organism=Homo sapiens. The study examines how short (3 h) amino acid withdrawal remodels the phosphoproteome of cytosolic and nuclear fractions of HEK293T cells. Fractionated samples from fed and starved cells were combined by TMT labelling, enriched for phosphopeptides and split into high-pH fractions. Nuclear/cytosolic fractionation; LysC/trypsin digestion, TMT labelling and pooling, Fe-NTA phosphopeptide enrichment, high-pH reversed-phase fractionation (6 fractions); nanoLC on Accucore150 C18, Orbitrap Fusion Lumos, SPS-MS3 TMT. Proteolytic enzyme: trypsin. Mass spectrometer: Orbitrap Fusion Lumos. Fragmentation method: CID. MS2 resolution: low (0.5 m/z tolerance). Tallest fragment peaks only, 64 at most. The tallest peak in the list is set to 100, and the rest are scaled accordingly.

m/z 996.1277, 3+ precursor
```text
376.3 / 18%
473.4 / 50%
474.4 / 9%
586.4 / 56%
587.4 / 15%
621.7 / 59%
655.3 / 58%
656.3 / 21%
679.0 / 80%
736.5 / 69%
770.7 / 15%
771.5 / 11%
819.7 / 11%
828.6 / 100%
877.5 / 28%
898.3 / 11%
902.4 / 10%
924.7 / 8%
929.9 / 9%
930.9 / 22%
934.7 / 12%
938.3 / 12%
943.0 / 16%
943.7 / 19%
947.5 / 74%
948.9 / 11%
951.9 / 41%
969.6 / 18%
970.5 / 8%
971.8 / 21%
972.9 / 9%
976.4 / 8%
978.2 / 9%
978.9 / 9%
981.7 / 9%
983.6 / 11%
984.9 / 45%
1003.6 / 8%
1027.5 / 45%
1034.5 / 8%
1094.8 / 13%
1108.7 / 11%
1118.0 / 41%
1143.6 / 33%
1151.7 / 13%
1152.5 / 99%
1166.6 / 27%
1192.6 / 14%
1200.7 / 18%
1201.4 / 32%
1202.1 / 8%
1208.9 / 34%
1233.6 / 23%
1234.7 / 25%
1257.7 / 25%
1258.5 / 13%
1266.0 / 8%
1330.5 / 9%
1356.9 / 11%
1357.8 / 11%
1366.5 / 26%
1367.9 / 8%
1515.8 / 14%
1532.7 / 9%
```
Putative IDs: {"[+229.1629]-YFDNK[+229.1629]DDDS[+79.9663]DTETSNDLPK[+229.1629]": 0.98}
Formula: C116[13C]12H196N26[15N]3O50P; Matched intensity: 55%; Cleavages seen: 13 of 18; Protein match: Zinc finger protein 639 (ZNF639, Q9UID6); Residues: 52-70; Protein's organism: Homo sapiens; Order not shown by the fragments: Y1-D3, N4-K5, T11-E12, S14-N15
Fragment annotation: 376.3 [y1], 473.4 [y2], 474.4 [y2 isotope], 586.4 [y3], 587.4 [y3 isotope], 621.7 [b6++], 655.3 [b3], 656.3 [b3 isotope], 679.0 [b7++], 736.5 [b8++], 770.7 [b9-H3PO4++], 819.7 [b9++], 828.6 [b10-H3PO4++], 877.5 [b10++], 902.4 [y6], 930.9 [y14++], 943.7 [b12-H3PO4++], 983.6 [b12-H2O++], 1003.6 [y7], 1094.8 [b15-H3PO4++], 1143.6 [b15++], 1166.6 [y16++], 1201.4 [b16++], 1208.9 [b17-H3PO4++], 1233.6 [y9], 1257.7 [b17++], 1515.8 [y11], 1532.7 [y12-H3PO4]